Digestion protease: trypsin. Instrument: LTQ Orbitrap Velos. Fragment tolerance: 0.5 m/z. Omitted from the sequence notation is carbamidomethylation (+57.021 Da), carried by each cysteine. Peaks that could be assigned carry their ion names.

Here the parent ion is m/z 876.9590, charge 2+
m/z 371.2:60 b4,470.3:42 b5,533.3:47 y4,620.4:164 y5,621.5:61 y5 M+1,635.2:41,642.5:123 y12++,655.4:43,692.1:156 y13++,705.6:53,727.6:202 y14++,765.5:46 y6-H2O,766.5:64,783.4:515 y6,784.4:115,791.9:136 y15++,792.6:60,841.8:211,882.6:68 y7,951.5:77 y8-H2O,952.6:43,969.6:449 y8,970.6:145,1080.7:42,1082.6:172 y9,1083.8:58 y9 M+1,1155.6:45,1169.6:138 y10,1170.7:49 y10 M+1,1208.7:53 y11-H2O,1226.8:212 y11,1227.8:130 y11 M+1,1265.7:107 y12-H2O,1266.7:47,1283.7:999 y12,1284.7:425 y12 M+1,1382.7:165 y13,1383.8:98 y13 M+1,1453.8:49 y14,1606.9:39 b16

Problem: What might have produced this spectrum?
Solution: GIEAVGGSLSVYSTREK
Est. probability: 0.99

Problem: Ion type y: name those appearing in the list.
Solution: y4, y5, y6, y7, y8, y9, y10, y11, y12, y13, y14 and y15.